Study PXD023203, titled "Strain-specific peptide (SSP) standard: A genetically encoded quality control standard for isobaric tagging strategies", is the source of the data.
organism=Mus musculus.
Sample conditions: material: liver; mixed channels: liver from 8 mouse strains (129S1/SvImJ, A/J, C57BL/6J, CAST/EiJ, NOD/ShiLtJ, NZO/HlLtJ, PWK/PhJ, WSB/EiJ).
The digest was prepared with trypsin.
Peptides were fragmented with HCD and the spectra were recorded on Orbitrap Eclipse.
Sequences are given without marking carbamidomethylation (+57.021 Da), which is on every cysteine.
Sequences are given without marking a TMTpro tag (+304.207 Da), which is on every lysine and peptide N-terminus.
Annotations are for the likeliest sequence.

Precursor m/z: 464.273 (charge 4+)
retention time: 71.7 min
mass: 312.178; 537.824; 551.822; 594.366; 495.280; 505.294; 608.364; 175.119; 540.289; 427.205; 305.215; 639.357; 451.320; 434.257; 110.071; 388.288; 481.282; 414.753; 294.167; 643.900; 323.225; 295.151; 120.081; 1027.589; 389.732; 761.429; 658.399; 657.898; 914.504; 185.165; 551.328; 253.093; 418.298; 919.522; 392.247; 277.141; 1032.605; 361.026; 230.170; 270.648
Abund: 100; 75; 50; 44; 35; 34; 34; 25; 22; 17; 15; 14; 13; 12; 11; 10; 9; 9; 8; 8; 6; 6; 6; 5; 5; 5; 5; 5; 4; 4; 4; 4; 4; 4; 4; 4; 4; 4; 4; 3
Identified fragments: 175.119 = y1 +R, 312.178 = y2 +H, 427.205 = y3 +D, 540.289 = y4 +I, 270.648 = y4 2+, 639.357 = y5 +V, 392.247 = b1 +S, 389.732 = b4 2+ +MVR, 495.280 = b7 2+ +PGG, 551.822 = b8 2+ +L, 608.364 = b9 2+ +L, 657.898 = b10 2+ +V, 294.167 = y2-H2O, 295.151 = y2-NH3, 481.282 = y9-H2O 2+, 761.429 = b4-NH3, 594.366 = a3, 253.093 = internal-DH, 110.071 = imm(H), 305.215 = tag ion, 658.399 = b10 2+ isotope
ID: SMVRPGGLLVIDHR
Confidence in the match: firm
Calculated mass: 1853.0630 Da
Explained intensity: 66%
From protein: Glycine N-methyltransferase (Gnmt, Q9QXF8)
Stretches of unproven order: M2-R4, P5-G7